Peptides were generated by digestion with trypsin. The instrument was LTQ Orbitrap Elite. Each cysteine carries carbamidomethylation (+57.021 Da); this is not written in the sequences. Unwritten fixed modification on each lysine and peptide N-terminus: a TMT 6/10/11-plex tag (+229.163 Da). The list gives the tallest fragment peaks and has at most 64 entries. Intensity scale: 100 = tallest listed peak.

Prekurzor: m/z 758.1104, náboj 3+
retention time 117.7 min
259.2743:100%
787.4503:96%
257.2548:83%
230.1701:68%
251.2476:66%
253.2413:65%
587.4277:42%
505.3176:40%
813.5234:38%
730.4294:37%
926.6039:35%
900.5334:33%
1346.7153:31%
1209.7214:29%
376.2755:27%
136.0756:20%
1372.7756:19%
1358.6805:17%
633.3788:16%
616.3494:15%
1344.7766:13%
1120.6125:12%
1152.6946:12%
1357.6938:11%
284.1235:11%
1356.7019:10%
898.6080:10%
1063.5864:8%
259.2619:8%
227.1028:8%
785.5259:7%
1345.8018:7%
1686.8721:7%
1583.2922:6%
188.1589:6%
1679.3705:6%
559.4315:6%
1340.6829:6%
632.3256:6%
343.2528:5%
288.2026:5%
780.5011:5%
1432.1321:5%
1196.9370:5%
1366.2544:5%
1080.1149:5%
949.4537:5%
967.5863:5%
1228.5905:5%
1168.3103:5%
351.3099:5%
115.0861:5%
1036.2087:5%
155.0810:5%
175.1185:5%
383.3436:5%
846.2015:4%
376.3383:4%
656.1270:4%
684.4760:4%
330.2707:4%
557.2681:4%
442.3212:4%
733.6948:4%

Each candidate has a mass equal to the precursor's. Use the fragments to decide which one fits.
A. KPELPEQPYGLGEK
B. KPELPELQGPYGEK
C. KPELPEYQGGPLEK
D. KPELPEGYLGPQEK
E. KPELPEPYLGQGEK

The peptide is KPELPEGYLGPQEK (D). Matched b and y ions: 9 for A, 9 for B, 9 for C, 16 for D and 9 for E.

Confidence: 99%
Fragment annotation: 376.2755 -> y1, 505.3176 -> y2, 633.3788 -> y3, 730.4294 -> y4, 787.4503 -> y5, 900.5334 -> y6, 1063.5864 -> y7, 1120.6125 -> y8, 1346.7153 -> y10, 587.4277 -> b1, 684.4760 -> b2, 813.5234 -> b3, 926.6039 -> b4, 1152.6946 -> b6, 1209.7214 -> b7, 1372.7756 -> b8, 616.3494 -> y3-NH3, 559.4315 -> a1, 785.5259 -> a3, 898.6080 -> a4, 155.0810 -> int GP, 227.1028 -> int PE, 284.1235 -> int PEG, 136.0756 -> imm Y, 230.1701 -> cleaved tag